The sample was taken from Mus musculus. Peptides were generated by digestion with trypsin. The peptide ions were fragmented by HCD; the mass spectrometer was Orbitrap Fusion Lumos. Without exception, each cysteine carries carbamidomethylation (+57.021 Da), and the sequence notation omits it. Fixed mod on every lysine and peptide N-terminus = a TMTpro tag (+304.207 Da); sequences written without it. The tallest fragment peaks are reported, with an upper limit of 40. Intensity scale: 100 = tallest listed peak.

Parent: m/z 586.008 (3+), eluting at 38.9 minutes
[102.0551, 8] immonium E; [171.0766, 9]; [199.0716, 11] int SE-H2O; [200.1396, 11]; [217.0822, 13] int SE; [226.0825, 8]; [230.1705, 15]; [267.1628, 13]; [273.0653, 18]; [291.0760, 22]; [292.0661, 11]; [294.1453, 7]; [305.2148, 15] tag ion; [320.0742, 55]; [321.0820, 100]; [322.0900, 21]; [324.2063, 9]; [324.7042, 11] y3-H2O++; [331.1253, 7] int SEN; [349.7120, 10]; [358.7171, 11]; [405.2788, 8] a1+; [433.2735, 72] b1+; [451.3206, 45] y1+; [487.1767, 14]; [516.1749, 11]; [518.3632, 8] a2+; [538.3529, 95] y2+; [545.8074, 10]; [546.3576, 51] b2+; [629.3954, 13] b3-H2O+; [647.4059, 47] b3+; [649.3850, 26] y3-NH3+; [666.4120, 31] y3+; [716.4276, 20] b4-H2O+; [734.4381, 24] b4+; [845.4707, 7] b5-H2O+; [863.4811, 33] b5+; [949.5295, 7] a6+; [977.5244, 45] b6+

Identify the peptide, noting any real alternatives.
#1 QLTSENLQSK (secure)

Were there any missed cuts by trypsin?
No, none.

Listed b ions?
b1, b2, b3, b4, b5 and b6.

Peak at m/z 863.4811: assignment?
At m/z 863.4811 the ion is b5+, which denotes the first 5 residues (QLTSE), charge 1+.